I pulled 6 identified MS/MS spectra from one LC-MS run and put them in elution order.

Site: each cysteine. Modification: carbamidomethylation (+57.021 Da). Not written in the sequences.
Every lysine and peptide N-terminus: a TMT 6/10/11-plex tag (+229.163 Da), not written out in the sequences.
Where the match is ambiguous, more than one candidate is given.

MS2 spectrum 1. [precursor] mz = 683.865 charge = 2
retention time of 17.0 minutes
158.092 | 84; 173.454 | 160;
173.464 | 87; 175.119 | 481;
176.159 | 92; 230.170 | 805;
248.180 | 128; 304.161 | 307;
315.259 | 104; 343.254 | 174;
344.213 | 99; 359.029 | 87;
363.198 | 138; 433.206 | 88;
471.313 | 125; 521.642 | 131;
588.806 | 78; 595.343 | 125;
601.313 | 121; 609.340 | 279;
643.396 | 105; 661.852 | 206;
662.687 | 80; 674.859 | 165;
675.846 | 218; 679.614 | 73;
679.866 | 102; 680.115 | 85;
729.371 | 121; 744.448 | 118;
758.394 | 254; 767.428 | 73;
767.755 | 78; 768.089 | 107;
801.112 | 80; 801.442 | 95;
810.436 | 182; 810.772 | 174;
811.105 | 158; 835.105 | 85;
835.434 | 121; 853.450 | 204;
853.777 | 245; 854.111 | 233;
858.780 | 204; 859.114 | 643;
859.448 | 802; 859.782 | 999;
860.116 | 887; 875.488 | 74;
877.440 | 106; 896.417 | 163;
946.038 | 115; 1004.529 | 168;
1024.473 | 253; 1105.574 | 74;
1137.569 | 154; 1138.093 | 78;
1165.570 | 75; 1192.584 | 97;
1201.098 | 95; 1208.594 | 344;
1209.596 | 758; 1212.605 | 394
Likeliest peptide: LQTATMETSR (0.99)
Elemental formula: C53[13C]4H100N15[15N]O20S | Matched intensity: 22%
Peaks accounted for:
175.119 y1 +R
363.198 y3 +TS
896.417 y8
1024.473 y9 +Q
343.254 b1 +L
471.313 b2 +Q
643.396 b4 +TA
744.448 b5 +T
875.488 b6 +M
1004.529 b7 +E
1105.574 b8 +T
158.092 y1-17
315.259 a1
674.859 prec-18(2+)
230.170 whole tag

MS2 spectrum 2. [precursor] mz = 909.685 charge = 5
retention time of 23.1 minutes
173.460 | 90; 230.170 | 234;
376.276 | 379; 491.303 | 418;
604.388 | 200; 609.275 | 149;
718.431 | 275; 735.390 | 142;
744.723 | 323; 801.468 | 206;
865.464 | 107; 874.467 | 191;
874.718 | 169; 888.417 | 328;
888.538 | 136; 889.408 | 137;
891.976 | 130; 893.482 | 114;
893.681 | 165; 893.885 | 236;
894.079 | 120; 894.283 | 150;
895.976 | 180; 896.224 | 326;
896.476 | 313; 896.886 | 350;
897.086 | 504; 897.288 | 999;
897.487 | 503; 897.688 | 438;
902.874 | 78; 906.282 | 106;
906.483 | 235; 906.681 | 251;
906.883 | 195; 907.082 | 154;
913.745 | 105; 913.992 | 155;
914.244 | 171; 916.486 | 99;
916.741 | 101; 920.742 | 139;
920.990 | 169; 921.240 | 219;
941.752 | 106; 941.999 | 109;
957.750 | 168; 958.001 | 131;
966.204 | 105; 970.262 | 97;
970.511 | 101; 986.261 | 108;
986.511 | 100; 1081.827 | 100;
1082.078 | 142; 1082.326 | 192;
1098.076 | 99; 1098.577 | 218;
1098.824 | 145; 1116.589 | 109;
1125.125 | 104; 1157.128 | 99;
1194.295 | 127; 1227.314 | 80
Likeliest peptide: ACALSIEESCRPGDKVPPIKPNAGEESVM[Oxidation]NLDK (0.90)
Elemental formula: C183[13C]16H331N47[15N]4O62S3 | Matched intensity: 49%
Peaks accounted for:
376.276 y1 +K
491.303 y2 +D
604.388 y3 +L
718.431 y4 +N
865.464 y5 +M[Oxidation]
1157.128 y17(2+)
888.417 b14(2+)
1116.589 b16(2+) +KV
744.723 b16(3+)
966.204 b20(3+)
1194.295 b27(3+)
1227.314 b28(3+) +V
801.468 y5-64
1125.125 y17-64(2+)
896.886 prec-64(5+)
906.282 prec-17(5+)
230.170 whole tag
897.086 prec-64(5+) 13C
897.288 prec-64(5+) 13C2
897.487 prec-64(5+) 13C3
906.483 prec-17(5+) 13C
906.681 prec-17(5+) 13C2
906.883 prec-17(5+) 13C3

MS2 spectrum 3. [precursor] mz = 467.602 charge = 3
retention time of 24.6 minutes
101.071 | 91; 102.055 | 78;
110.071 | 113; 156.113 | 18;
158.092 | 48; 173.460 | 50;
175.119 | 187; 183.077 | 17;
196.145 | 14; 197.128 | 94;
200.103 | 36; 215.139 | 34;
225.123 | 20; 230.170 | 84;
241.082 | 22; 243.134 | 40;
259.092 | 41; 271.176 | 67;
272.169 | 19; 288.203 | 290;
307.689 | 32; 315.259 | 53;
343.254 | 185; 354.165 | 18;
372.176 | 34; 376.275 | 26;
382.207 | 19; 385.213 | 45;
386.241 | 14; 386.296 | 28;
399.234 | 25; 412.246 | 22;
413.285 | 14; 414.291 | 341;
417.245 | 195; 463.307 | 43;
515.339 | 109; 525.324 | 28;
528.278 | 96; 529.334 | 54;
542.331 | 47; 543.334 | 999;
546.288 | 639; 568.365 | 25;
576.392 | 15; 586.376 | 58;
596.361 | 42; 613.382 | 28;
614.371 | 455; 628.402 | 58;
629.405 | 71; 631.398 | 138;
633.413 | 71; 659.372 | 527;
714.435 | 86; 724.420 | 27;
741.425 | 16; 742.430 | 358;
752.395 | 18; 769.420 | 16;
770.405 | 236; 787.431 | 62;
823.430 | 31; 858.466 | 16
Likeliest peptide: LAEAQIEELR (0.99)
Elemental formula: C58[13C]4H106N15[15N]O20 | Matched intensity: 84%
Peaks accounted for:
175.119 y1 +R
288.203 y2 +L
417.245 y3 +E
546.288 y4 +E
659.372 y5 +I
787.431 y6 +Q
858.466 y7 +A
343.254 b1 +L
414.291 b2 +A
543.334 b3 +E
614.371 b4 +A
742.430 b5 +Q
158.092 y1-17
271.176 y2-17
399.234 y3-18
528.278 y4-18
769.420 y6-18
770.405 y6-17
385.213 y6-18(2+)
525.324 b3-18
596.361 b4-18
724.420 b5-18
315.259 a1
386.296 a2
515.339 a3
586.376 a4
714.435 a5
200.103 int. AQ
215.139 int. IE-28
225.123 int. IE-18
241.082 int. EE-18
243.134 int. IE
259.092 int. EE
354.165 int. IEE-18
372.176 int. IEE
101.071 imm Q
102.055 imm E
230.170 whole tag

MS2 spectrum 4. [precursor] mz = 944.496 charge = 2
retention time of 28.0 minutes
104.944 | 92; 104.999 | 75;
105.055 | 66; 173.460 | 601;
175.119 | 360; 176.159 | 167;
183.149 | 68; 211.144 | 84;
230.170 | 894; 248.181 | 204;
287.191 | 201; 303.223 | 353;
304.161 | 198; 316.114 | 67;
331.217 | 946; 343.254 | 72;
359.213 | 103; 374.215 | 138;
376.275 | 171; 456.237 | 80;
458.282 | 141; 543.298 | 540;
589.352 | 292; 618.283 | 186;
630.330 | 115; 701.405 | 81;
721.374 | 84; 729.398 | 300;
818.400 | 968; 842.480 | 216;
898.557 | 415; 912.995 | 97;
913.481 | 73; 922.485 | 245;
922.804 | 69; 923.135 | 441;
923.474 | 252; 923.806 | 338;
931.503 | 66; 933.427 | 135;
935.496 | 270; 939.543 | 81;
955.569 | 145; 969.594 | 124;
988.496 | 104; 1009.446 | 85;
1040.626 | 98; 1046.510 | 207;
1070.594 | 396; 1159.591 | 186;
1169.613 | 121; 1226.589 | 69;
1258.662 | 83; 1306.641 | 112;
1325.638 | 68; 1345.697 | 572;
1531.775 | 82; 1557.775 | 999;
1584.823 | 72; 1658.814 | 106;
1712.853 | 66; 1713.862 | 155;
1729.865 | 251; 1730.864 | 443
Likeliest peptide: TPDSVIIDSLGQEER (0.99)
Elemental formula: C77[13C]4H135N20[15N]O30 | Matched intensity: 56%
Peaks accounted for:
175.119 y1 +R
304.161 y2 +E
618.283 y5 +GQE
818.400 y7 +SL
933.427 y8 +D
1046.510 y9 +I
1159.591 y10 +I
1258.662 y11 +V
1345.697 y12 +S
1557.775 y14 +PD
331.217 b1 +T
543.298 b3 +PD
630.330 b4 +S
729.398 b5 +V
842.480 b6 +I
955.569 b7 +I
1070.594 b8 +D
1584.823 b13
1713.862 b14 +E
303.223 a1
701.405 a5
935.496 prec-18(2+)
230.170 whole tag
Another precursor seems to contribute: EFQSPLILDEDQAR [z=2] - y3 374.215, b4 721.374, b6 931.503, y10 1169.613, y13 1531.775

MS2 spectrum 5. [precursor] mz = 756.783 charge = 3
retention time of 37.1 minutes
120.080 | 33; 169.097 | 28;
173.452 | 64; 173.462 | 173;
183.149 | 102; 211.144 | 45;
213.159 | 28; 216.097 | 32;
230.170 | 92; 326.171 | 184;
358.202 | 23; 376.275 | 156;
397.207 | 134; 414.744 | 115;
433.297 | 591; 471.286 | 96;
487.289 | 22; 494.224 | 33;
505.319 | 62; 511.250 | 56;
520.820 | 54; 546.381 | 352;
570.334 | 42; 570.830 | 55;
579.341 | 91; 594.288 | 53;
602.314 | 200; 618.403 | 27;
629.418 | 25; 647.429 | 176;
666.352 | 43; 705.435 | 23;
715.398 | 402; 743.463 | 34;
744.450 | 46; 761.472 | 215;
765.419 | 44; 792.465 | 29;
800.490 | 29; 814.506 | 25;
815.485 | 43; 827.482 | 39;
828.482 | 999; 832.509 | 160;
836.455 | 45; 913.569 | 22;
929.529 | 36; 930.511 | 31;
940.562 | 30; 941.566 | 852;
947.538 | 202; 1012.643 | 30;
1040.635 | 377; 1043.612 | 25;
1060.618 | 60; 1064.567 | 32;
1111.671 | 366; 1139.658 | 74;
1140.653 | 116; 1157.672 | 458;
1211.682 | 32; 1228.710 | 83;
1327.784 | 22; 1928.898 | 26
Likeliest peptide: WADLLLVAPLDANTLGK (0.99)
Elemental formula: C100[13C]8H176N22[15N]2O28 | Matched intensity: 87%
Peaks accounted for:
376.275 y1 +K
433.297 y2 +G
546.381 y3 +L
647.429 y4 +T
761.472 y5 +N
832.509 y6 +A
947.538 y7 +D
1060.618 y8 +L
1157.672 y9 +P
579.341 y9(2+)
1228.710 y10 +A
1327.784 y11 +V
487.289 b2 +WA
602.314 b3 +D
715.398 b4 +L
828.482 b5 +L
941.566 b6 +L
1040.635 b7 +V
1111.671 b8 +A
629.418 y4-18
743.463 y5-18
744.450 y5-17
814.506 y6-18
815.485 y6-17
929.529 y7-18
930.511 y7-17
1139.658 y9-18
1140.653 y9-17
570.334 y9-18(2+)
570.830 y9-17(2+)
1211.682 y10-17
800.490 a5
913.569 a6
1012.643 a7
169.097 int. AP
183.149 int. PL-28
211.144 int. PL
213.159 int. LV
216.097 int. NT
326.171 int. PLD
397.207 int. APLD
511.250 int. PLDAN
230.170 whole tag

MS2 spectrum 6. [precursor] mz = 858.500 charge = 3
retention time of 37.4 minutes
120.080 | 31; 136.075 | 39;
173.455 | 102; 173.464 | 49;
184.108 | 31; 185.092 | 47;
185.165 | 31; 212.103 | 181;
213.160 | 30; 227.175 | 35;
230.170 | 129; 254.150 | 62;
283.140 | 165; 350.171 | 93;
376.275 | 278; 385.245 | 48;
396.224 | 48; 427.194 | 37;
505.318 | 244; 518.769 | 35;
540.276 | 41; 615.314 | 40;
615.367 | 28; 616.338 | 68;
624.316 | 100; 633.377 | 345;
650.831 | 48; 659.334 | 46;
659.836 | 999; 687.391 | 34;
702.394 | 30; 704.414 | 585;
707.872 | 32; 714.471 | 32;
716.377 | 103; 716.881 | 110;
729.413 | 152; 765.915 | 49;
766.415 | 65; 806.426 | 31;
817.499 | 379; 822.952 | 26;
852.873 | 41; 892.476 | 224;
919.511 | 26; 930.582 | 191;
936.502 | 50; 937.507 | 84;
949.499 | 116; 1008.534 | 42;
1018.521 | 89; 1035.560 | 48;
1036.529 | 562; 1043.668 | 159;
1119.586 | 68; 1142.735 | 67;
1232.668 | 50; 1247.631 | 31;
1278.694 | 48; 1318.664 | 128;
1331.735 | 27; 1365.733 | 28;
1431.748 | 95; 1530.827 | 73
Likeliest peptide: AWELYGSPNALVLLIAQEK (0.99)
Elemental formula: C115[13C]8H195N25[15N]2O32 | Matched intensity: 62%
Peaks accounted for:
376.275 y1 +K
505.318 y2 +E
633.377 y3 +Q
704.414 y4 +A
817.499 y5 +I
930.582 y6 +L
1043.668 y7 +L
1142.735 y8 +V
729.413 b4
892.476 b5 +Y
949.499 b6 +G
1036.529 b7 +S
1247.631 b9 +PN
1318.664 b10 +A
1431.748 b11 +L
1530.827 b12 +V
615.367 y3-18
687.391 y4-17
1018.521 b7-18
1008.534 a7
184.108 int. PN-28
185.092 int. SP
185.165 int. LV-28
212.103 int. PN
213.160 int. LV
227.175 int. LL
283.140 int. PNA
396.224 int. PNAL
136.075 imm Y
230.170 whole tag

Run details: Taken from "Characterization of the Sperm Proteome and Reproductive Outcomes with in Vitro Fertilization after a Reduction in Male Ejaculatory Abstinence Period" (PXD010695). Organism: Homo sapiens. Protease used: trypsin. Instrument = Orbitrap Fusion; fragmentation = HCD.